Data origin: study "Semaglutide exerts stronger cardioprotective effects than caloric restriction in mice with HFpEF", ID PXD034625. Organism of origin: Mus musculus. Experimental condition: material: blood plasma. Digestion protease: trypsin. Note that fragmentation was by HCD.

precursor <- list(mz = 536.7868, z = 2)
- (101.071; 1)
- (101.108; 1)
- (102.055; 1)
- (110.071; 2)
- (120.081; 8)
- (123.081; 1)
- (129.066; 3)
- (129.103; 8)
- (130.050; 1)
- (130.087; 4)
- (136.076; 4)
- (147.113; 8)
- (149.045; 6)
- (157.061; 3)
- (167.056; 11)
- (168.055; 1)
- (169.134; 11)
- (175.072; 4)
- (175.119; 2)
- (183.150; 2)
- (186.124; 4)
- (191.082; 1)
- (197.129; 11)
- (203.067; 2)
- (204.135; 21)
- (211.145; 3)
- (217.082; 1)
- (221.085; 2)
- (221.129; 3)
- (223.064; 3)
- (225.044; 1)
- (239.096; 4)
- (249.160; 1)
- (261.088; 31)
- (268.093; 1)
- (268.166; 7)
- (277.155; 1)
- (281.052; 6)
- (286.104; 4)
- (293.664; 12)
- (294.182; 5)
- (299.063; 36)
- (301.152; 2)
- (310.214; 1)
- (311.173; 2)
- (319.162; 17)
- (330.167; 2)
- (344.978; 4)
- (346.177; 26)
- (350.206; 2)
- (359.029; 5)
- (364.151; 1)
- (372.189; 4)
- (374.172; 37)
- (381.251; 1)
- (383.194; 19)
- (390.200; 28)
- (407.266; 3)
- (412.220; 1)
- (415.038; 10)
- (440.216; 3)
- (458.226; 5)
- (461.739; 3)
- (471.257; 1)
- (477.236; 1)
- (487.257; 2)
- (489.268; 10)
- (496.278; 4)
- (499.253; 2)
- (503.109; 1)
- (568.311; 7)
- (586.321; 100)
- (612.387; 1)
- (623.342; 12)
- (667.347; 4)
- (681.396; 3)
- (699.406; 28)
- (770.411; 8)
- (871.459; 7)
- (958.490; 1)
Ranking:
1) YN[-17.0265]ILPVADGK, probability 70%
2) something unlisted, probability 30%
Measured neutral mass: 1071.559 Da
Peak labels: 586.321 y6, 374.172 b3, 261.088 b2, 699.406 y7, 390.200 y4, 346.177 a3, 204.135 y2, 383.194 int(PVAD), 319.162 y3, 293.664 y6^2+, 169.134 int(PV-28), 197.129 int(PV), 489.268 y5, 129.103 y1-18, 147.113 y1, 568.311 y6-18, 268.166 int(PVA), 136.076 Y immonium, 372.189 y4-18, 130.087 y1-17, 186.124 y2-18, 440.216 int(PVADG), 681.396 y7-18, 211.145 int(LP), 350.206 y7^2+, 183.150 int(LP-28), 301.152 y3-18, 487.257 b4, 381.251 int(LPVA), 310.214 int(LPV), 471.257 y5-18, 101.108 K immonium